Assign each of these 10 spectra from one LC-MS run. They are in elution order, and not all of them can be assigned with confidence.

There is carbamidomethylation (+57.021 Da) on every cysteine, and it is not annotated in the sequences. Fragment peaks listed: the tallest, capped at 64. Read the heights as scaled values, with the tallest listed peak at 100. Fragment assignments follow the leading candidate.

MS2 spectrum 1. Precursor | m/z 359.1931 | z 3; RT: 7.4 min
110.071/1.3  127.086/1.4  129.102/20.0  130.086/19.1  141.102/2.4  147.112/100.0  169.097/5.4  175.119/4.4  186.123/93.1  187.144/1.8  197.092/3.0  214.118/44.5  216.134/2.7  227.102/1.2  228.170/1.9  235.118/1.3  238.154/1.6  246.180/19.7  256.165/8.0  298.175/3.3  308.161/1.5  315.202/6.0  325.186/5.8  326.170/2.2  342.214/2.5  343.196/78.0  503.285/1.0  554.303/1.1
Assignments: 110.071: imm. H, 129.102: y(1)-H2O, 130.086: y(1)-NH3, 147.112: y(1), 214.118: int(VGG), 228.170: y(2)-H2O, 235.118: b(2), 246.180: y(2), 554.303: y(6)
Proposed peptide: PHTSVGGGHVK, 0.50

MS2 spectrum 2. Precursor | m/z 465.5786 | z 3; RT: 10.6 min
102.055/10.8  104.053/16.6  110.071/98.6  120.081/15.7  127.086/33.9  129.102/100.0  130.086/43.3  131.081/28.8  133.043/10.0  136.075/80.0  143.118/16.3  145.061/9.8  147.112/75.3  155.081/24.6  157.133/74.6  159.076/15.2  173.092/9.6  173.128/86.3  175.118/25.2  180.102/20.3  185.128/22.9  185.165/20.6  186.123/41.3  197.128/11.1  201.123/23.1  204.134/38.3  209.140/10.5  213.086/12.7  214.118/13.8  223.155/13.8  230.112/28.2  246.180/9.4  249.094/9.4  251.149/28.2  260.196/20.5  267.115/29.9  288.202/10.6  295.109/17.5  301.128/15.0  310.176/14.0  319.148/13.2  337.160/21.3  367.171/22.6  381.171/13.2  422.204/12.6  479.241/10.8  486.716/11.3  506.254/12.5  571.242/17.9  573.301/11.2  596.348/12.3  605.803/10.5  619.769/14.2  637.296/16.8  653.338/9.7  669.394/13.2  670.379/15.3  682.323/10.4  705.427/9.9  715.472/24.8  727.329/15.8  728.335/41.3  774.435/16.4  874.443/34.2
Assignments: 110.071: imm. H, 129.102: y(1)-H2O, 130.086: y(1)-NH3, 133.043: imm. C(cam), 147.112: y(1), 157.133: a(2), 185.128: b(2), 337.160: int(AQH), 506.254: y(9)++, 605.803: y(11)++, 653.338: y(12)-H2O++, 874.443: y(8)
Proposed peptide: ALAQHPVVNASCK, 0.60

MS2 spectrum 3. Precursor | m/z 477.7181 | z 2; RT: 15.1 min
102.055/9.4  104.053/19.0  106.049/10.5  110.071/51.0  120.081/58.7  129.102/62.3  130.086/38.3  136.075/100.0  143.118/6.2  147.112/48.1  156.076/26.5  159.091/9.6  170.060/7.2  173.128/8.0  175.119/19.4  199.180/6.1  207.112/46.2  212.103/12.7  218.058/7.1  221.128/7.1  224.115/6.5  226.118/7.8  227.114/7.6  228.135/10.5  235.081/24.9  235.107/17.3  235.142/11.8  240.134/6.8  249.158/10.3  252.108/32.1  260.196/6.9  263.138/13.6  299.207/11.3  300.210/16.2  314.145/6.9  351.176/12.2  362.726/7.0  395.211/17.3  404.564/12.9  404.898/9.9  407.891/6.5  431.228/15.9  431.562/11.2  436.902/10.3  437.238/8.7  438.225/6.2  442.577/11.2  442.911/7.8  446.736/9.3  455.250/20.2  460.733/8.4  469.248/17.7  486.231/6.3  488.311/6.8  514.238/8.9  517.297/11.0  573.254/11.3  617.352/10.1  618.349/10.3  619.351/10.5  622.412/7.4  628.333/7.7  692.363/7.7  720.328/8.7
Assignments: 110.071: imm. H, 120.081: imm. F, 136.075: imm. Y, 156.076: y(1), 207.112: a(2), 227.114: y(2), 235.107: b(2), 314.145: y(3), 486.231: y(5), 720.328: y(7)
Proposed peptide: AYFSATSAH, 0.80

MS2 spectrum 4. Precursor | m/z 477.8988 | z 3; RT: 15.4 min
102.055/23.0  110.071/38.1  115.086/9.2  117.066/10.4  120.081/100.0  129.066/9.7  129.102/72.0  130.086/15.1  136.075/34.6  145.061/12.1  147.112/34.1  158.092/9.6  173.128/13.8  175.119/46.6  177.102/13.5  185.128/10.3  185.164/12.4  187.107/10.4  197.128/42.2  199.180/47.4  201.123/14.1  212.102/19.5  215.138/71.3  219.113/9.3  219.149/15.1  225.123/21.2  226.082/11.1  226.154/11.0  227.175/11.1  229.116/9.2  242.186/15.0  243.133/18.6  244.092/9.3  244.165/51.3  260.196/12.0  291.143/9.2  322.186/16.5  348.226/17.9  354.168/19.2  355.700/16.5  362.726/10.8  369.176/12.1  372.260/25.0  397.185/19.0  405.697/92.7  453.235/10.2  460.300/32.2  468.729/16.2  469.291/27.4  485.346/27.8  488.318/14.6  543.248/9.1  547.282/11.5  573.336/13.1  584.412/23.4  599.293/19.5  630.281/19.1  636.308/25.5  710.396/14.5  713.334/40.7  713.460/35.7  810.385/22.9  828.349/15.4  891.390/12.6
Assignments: 102.055: imm. E, 110.071: imm. H, 120.081: imm. F, 129.102: y(1)-H2O, 130.086: y(1)-NH3, 147.112: y(1), 199.180: a(2), 227.175: b(2), 453.235: b(4)-NH3, 543.248: y(5), 630.281: y(6), 891.390: y(9)
Proposed peptide: LIENAGGFSSDGHK, 0.80

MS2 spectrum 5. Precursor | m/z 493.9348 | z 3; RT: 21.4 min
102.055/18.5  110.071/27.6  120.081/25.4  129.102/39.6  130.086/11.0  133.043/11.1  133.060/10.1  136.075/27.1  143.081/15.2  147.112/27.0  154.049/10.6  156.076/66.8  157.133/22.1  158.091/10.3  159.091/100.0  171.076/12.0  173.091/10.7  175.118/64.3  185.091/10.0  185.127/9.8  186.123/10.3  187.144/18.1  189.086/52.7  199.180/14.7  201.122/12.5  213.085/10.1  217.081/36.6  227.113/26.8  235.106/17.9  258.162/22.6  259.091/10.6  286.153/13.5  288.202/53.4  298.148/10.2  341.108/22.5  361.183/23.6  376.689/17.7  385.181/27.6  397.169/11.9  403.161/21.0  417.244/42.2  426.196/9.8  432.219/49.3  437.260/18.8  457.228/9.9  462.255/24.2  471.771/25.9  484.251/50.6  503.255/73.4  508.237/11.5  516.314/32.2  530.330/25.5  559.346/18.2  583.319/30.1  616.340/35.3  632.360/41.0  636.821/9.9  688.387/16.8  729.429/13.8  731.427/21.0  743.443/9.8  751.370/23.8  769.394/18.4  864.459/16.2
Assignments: 102.055: imm. E, 110.071: imm. H, 158.091: y(1)-NH3, 175.118: y(1), 213.085: b(2)-NH3, 286.153: y(2)-H2O, 361.183: y(3), 432.219: y(4), 503.255: y(5), 616.340: y(6), 729.429: y(7), 751.370: b(7), 864.459: b(8)
Proposed peptide: QTHSTPVLLAAGER, 0.90
Modified residues: none
Error: -1.1 ppm
Intensity explained: 24%
Cleavage: one end was not made by the enzyme

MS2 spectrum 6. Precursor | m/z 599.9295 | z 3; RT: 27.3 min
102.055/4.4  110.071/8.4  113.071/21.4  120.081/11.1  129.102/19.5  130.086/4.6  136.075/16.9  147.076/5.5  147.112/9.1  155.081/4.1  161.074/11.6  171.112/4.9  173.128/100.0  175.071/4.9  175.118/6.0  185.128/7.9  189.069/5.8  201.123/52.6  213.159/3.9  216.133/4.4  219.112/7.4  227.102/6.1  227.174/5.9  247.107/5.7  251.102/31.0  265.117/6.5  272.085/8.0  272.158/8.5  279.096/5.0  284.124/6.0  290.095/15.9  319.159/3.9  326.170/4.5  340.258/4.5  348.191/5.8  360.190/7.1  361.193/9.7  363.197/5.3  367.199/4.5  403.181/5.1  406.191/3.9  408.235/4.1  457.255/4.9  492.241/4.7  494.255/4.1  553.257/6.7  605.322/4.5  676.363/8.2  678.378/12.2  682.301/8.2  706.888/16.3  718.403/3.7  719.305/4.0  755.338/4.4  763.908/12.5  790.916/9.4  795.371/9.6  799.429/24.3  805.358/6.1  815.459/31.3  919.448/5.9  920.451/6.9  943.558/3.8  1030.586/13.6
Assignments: 102.055: imm. E, 110.071: imm. H, 120.081: imm. F, 129.102: y(1)-H2O, 130.086: y(1)-NH3, 136.075: imm. Y, 147.076: y(2)-NH3++, 147.112: y(1), 161.074: a(2), 189.069: b(2), 367.199: y(3), 805.358: y(14)++
Proposed peptide: GMTAGEHFELNEDGYK, 0.55

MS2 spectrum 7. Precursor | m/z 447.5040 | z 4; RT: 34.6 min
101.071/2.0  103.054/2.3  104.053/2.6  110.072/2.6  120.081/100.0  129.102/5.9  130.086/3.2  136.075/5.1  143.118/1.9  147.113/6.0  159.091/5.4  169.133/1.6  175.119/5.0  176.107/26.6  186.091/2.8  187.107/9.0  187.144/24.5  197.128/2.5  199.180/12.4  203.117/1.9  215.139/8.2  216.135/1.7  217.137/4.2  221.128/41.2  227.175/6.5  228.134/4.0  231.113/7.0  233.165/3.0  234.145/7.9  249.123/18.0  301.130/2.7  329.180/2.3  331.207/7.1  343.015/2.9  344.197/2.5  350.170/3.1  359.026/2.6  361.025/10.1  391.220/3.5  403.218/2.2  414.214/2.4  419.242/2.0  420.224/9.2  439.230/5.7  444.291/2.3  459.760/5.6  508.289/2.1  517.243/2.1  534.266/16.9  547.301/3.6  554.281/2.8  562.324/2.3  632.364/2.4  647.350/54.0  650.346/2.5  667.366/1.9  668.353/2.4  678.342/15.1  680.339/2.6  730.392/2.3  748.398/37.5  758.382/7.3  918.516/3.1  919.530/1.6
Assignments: 110.072: imm. H, 175.119: y(1), 331.207: y(3), 391.220: int(HRP), 403.218: b(7)++, 444.291: y(4), 459.760: b(8)++, 508.289: b(9)++, 748.398: b(14)-H2O++, 918.516: b(8)
Proposed peptide: SLHRPDVLPVNDLGVR, 0.80

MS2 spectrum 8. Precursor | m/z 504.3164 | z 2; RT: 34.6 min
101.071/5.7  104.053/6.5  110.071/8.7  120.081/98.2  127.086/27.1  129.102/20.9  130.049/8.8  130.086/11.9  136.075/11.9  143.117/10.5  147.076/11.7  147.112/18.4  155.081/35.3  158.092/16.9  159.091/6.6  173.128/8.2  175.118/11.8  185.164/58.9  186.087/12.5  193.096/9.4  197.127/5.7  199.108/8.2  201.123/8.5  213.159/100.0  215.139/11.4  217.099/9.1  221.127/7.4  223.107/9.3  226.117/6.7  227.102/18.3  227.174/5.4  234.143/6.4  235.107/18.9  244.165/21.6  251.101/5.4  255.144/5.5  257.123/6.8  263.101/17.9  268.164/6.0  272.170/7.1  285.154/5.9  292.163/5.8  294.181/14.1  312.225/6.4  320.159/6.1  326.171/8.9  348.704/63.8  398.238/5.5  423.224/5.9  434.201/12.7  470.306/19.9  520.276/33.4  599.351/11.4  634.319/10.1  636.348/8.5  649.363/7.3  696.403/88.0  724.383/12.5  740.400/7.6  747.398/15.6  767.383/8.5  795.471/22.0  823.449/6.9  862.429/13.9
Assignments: 158.092: y(1)-NH3, 175.118: y(1), 185.164: a(2), 213.159: b(2), 255.144: y(2)-NH3, 272.170: y(2), 312.225: b(3), 326.171: int(VPE), 348.704: y(6)++, 398.238: y(7)++, 470.306: y(4), 599.351: y(5), 696.403: y(6), 795.471: y(7)
Proposed peptide: IVVPEVVPR, 0.99
Modified residues: none
Error: +0.7 ppm
Intensity explained: 39%
Cleavage: one end was not made by the enzyme

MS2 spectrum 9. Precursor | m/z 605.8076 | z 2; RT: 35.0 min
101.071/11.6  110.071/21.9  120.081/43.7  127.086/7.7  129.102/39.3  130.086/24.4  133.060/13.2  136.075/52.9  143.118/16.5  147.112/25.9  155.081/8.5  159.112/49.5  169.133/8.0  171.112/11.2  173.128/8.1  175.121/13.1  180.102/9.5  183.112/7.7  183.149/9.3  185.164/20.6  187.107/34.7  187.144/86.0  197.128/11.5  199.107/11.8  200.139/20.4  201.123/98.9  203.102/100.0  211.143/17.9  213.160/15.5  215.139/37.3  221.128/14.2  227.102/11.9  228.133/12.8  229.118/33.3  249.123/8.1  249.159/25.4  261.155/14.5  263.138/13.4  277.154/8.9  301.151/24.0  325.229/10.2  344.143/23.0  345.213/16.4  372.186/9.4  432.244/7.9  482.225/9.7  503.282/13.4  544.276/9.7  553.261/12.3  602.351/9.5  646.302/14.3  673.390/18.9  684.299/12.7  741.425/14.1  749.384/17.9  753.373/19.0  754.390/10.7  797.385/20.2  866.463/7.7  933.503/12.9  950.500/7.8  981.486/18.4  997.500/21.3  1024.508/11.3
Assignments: 120.081: imm. F, 129.102: y(1)-H2O, 130.086: y(1)-NH3, 147.112: y(1), 201.123: a(2), 229.118: b(2), 344.143: b(3), 345.213: y(3), 432.244: y(4), 753.373: y(7), 866.463: y(8), 981.486: y(9)
Proposed peptide: DIDLSFSSPTK isolated at M+1, 0.99
Modified residues: none
Intensity explained: 27%

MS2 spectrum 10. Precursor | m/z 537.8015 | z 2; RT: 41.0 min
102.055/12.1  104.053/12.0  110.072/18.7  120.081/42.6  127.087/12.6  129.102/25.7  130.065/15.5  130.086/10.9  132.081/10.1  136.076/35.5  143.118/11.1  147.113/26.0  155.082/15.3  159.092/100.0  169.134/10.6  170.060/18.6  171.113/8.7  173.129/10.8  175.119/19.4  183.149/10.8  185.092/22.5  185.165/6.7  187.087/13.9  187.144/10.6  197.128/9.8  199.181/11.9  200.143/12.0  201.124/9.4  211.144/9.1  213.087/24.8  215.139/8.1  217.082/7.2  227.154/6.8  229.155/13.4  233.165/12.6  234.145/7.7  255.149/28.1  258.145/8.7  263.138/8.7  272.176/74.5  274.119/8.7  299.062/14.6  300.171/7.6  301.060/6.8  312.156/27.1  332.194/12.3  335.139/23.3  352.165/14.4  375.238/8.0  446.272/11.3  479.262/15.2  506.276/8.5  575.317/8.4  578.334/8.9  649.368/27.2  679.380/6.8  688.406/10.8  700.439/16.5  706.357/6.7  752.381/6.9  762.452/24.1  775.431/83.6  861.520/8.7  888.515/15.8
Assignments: 102.055: imm. E, 159.092: imm. W, 175.119: y(1), 272.176: a(2), 300.171: b(2), 446.272: y(4), 575.317: y(5), 688.406: y(6), 775.431: y(7), 888.515: y(8)
Proposed peptide: WISLETGLR, 0.98
Modified residues: none
Error: +1.4 ppm
Intensity explained: 31%
Cleavage: one end was not made by the enzyme
Probably mixed in: DPVLAVFGQK/2 at m/z 537.30, with 147.113: y(1), 213.087: b(2), 312.156: b(3), 332.194: y(3), 479.262: y(4), 578.334: y(5), 649.368: y(6), 762.452: y(7), 861.520: y(8)

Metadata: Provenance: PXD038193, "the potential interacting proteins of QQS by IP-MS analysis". Organism(s): Arabidopsis thaliana. The study looks for proteins that interact with QQS in Arabidopsis anthers at flower stages 12-15. Anthers from plants overexpressing tagged QQS (35S:QQS-Flag or 35S:QQS-GFP) and from wild type were immunoprecipitated with anti-FLAG or anti-GFP and analysed by MS. Wild type serves as the background control for each tag. Sample details: material: anthers; time: flower stage 12-15; genotype: wild type; extract: anti-FLAG immunoprecipitation. The protein sample was treated with trypsin for digestion. These are HCD spectra acquired on LTQ.